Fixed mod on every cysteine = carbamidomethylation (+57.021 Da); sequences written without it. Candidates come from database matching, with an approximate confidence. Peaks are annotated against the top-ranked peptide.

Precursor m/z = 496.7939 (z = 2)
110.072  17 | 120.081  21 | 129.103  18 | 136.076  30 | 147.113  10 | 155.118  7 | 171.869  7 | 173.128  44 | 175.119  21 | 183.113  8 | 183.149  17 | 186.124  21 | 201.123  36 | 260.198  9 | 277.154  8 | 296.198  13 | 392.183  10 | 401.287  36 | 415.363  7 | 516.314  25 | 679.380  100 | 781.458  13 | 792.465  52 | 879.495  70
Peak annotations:
y1	175.119
y3	401.287
y4	516.314
y5	679.380
y6	792.465
y7	879.495
b2	201.123
b2-H2O	183.113
b3-H2O	296.198
a2	173.128
internal-IY	277.154
internal-IYD	392.183
Y immonium	136.076
Peptide: LSIYDIIR [99%]
Theoretical neutral mass: 991.5702 Da | Matched intensity: 76% | Order not shown by the fragments: none

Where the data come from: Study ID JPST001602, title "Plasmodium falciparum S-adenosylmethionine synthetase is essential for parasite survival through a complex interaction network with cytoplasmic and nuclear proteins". Conditions of this sample: organism: Plasmodium falciparum; strain: NF54; extract: streptavidin pull-down of biotinylated proteins; method: nanoLC-MS/MS Orbitrap Exploris 480 DDA positive mode. Enzyme used for proteolysis: trypsin. Ion dissociation was performed by HCD.